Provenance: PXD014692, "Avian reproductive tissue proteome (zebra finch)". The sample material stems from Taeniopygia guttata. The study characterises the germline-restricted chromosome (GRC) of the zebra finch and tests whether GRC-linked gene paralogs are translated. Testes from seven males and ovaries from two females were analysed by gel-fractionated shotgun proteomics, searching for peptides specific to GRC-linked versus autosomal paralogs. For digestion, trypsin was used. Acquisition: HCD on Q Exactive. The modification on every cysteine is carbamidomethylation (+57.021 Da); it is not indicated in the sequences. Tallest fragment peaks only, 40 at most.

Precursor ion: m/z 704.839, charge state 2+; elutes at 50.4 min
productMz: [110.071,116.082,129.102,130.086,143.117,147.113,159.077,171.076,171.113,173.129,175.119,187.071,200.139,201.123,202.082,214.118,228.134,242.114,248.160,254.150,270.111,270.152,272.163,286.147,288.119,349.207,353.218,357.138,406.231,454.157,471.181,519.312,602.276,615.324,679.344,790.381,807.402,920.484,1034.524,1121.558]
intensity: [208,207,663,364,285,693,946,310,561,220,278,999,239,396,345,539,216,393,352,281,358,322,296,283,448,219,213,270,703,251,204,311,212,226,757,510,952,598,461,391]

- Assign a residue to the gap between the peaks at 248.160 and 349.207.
  Difference 101.047, in line with threonine (T) (residue mass 101.048).

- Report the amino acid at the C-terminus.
  K, that is, lysine.

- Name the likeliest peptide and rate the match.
  DATSNIQCLGTTK (prob. 99%)

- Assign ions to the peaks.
  187.07 b2, 807.40 y7, 159.08 a2, 679.34 y6, 406.23 y4, 147.11 y1, 129.10 y1-H2O, 920.48 y8, 171.11 int LG, 790.38 y7-NH3, 1034.52 y9, 288.12 b3, 1121.56 y10, 130.09 y1-NH3, 270.11 b3-H2O, 248.16 y2, 202.08 int SN, 519.31 y5, 143.12 int LG-CO, 357.14 b4-H2O, 200.14 int NI-CO, 349.21 y3, 228.13 int NI, 602.28 b6, 471.18 b5-H2O